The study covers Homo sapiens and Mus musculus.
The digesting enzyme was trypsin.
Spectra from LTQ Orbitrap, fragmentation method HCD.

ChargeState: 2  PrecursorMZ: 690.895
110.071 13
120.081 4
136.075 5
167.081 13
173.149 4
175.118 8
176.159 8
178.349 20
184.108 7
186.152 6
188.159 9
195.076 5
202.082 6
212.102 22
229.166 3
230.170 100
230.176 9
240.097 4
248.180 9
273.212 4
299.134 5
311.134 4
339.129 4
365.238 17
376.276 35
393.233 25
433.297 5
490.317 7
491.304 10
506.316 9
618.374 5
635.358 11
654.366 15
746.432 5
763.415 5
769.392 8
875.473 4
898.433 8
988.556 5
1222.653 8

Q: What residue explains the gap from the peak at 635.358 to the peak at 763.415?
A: The peaks are 128.057 apart, matching glutamine (Q) with residue mass 128.059.

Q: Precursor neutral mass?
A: 1379.775 Da, the result of (m/z minus 1.00728) times 2.

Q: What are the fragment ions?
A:
- y1, 376.28
- y2, 490.32
- y3, 618.37
- y4, 746.43
- y5, 875.47
- y6, 988.56
- b1, 393.23
- b2, 506.32
- b3, 635.36
- b4, 763.42
- a1, 365.24
- imm Y, 136.08
- intact tag, 230.17

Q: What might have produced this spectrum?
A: [+229.1629]-YLEQQNK[+229.1629]
Confidence in the match: confident

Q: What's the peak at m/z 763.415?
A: That peak, m/z 763.415, is b4: the first 4 residues (YLEQ), charge 1+.

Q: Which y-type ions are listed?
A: y1, y2, y3, y4, y5 and y6.

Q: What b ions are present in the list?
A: b1, b2, b3 and b4.